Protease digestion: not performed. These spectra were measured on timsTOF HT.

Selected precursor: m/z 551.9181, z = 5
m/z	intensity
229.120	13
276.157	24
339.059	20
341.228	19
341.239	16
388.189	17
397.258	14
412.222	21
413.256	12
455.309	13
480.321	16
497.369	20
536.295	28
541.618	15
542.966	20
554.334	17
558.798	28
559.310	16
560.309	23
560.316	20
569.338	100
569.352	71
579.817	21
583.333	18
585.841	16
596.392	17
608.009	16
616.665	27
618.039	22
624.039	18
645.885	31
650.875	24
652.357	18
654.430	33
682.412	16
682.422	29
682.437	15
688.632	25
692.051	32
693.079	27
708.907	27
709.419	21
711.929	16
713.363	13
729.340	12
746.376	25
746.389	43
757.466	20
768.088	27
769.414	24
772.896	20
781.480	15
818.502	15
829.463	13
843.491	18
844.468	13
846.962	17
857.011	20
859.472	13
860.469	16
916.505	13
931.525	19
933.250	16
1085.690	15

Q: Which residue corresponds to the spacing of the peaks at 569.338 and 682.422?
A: The gap amounts to 113.084; the matching residue is leucine or isoleucine (L/I) at residue mass 113.084.

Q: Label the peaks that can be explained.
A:
mz,ion
397.258,y(3)
560.316,y(4)
746.389,y(6)
859.472,y(7)
579.817,y(9)^2+
844.468,y(14)^2+
692.051,y(18)^3+
768.088,y(20)^3+
843.491,y(22)^3+
341.228,b(3)
569.338,b(5)
682.422,b(6)
781.480,b(7)
654.430,a(6)
413.256,LWL internal

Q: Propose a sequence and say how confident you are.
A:
#1 RALIDIVSSLKKSGELWLDAYLHK	99%